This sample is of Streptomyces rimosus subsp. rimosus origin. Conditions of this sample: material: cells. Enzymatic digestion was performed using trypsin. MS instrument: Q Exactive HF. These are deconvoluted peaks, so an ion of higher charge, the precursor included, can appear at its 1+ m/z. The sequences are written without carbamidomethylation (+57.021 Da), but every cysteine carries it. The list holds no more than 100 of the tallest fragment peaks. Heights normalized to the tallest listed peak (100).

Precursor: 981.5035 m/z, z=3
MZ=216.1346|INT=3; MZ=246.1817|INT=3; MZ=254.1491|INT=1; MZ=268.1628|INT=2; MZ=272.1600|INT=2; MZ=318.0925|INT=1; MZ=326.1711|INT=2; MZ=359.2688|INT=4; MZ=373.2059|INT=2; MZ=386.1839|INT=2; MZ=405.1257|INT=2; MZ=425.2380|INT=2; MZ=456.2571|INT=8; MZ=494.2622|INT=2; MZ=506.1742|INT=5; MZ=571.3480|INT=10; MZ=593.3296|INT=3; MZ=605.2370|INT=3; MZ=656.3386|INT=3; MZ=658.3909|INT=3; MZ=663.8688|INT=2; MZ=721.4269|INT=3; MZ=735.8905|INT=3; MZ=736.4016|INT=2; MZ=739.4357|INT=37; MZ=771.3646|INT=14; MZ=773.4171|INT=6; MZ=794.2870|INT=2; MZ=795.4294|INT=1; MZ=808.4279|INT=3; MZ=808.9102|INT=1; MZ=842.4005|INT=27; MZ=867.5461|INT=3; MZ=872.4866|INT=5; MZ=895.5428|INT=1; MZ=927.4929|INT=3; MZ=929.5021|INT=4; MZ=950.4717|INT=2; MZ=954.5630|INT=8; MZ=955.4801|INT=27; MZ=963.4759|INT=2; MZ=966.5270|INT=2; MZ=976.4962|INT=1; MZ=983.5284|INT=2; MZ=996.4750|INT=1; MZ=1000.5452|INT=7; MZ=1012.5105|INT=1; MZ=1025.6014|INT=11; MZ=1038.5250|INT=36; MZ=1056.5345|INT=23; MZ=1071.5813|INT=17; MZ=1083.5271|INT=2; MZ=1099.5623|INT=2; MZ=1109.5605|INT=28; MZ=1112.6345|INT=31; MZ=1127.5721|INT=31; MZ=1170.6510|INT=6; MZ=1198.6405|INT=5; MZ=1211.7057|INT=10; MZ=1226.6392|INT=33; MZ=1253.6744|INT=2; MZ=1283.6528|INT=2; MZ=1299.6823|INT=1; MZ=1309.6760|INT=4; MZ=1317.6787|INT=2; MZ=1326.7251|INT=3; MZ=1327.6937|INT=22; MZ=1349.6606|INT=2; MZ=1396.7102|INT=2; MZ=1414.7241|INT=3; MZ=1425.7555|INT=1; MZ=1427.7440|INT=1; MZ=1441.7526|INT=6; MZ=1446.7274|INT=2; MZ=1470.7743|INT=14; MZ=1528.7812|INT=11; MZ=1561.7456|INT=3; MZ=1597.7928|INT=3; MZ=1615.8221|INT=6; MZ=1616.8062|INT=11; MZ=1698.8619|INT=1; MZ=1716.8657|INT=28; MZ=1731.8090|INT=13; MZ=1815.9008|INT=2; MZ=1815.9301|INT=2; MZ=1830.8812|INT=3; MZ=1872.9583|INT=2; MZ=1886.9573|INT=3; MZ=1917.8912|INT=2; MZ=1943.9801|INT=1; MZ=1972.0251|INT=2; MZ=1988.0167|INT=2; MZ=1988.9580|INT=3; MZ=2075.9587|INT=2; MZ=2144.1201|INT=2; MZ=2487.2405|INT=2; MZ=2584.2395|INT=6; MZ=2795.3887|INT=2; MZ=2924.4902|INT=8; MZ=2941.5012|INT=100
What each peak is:
- internal SK, 216.1346
- y2, 246.1817
- internal TAV-H2O, 254.1491
- internal TAV, 272.1600
- internal SDD, 318.0925
- internal PDL, 326.1711
- y3, 359.2688
- internal TAVT, 373.2059
- b7++, 386.1839
- internal SSDD, 405.1257
- internal PDLV, 425.2380
- b4, 456.2571
- internal PAPDL, 494.2622
- y5, 571.3480
- internal PAPDLV, 593.3296
- b6, 656.3386
- y13++, 663.8688
- y7-H2O, 721.4269
- y7, 739.4357
- b7, 771.3646
- y16++, 808.4279
- b8, 842.4005
- y8, 867.5461
- a9, 927.4929
- y9, 954.5630
- b9, 955.4801
- y10, 1025.6014
- b10-H2O, 1038.5250
- b10, 1056.5345
- b11-H2O, 1109.5605
- y11, 1112.6345
- b11, 1127.5721
- a12, 1198.6405
- y12, 1211.7057
- b12, 1226.6392
- b13-H2O, 1309.6760
- y13, 1326.7251
- b13, 1327.6937
- y27-NH3++, 1349.6606
- b14-H2O, 1396.7102
- b14, 1414.7241
- y14, 1441.7526
- y15, 1528.7812
- y16-H2O, 1597.7928
- y16, 1615.8221
- b16, 1616.8062
- y17-H2O, 1698.8619
- y17, 1716.8657
- b17, 1731.8090
- y18, 1815.9301
- b18, 1830.8812
- y19, 1886.9573
- b19, 1917.8912
- y20, 1988.0167
- b20, 1988.9580
- b21, 2075.9587
- y25, 2487.2405
- b26, 2584.2395
Peptide: RALDAEDAITAVTSSDDVSASKPAPDLVK
Confidence in the match: 0.99
Elemental formula: C124H208N34O48; Theoretical neutral mass: 2941.4880 Da; Mass error: +0.2 ppm; Explained intensity: 70%; Bond coverage: 21 of 28; Protein: Phosphoglycolate phosphatase (gph1, A0ABY3YVZ8); Residues: 121-149; Neutral mass: 2941.489 Da; Residues whose order the peaks leave open: R1-D4, A5-E6, P23-A24, P25-D26, V28-K29